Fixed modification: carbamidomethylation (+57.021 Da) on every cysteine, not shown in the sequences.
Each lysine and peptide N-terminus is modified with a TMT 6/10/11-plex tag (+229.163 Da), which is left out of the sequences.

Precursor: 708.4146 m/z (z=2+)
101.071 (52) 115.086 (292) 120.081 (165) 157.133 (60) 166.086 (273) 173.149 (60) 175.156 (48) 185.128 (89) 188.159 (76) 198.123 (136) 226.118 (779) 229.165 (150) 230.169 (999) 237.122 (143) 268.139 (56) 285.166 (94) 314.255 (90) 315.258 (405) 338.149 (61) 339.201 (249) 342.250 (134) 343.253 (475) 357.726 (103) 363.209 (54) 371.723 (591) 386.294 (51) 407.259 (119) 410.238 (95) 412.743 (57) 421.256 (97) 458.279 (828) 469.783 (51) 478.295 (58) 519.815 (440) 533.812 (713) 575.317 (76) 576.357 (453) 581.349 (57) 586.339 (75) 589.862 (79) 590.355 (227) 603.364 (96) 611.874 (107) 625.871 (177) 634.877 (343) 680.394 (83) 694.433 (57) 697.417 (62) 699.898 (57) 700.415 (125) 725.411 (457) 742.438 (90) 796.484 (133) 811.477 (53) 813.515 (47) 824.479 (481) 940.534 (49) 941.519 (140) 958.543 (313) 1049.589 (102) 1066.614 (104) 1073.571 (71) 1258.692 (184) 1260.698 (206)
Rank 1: LDQRVPQIAF (almost certain)
PTMs: only the fixed ones; Chemical formula: C62[13C]4H107N16[15N]O17; Calculated mass: 1414.8135 Da; Backbone bonds with an ion: 9 of 9; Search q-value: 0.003; Protein: Collagen alpha-3(VI) chain (COL6A3, P12111); Residues: 1739-1748; Neutral mass: 1414.815 Da; Peptide ends: one end was not made by the enzyme
Marked peaks: 101.07 immonium Q | 120.08 immonium F | 157.13 internal IA-CO | 166.09 y(1)+ | 185.13 internal IA | 198.12 internal PQ-CO | 226.12 internal PQ | 230.17 whole tag | 237.12 y(2)+ | 285.17 internal QR | 315.26 a(1)+ | 339.20 internal PQI | 343.25 b(1)+ | 410.24 internal PQIA | 412.74 b(5)-NH3++ | 421.26 b(5)++ | 458.28 b(2)+ | 469.78 b(6)++ | 533.81 b(7)++ | 575.32 y(5)+ | 581.35 b(8)-H2O++ | 586.34 b(3)+ | 590.36 b(8)++ | 625.87 b(9)++ | 699.90 prec-NH3++ | 725.41 b(4)-NH3+ | 742.44 b(4)+ | 824.48 b(5)-NH3+ | 941.52 y(8)-NH3+ | 958.54 y(8)+ | 1049.59 b(7)-NH3+ | 1066.61 b(7)+ | 1073.57 y(9)+

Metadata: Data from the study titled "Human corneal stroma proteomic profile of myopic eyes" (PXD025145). The sample was obtained from Homo sapiens. Sample conditions: run type: fraction series; material: corneal stroma tissue (surgical lenticule); clinical group: myopia; tmt channels: low myopia (3 pools) and high myopia (3 pools); fraction: fraction 11. The sample was digested using trypsin. For these measurements the instrument was Q Exactive and fragmentation was done by HCD.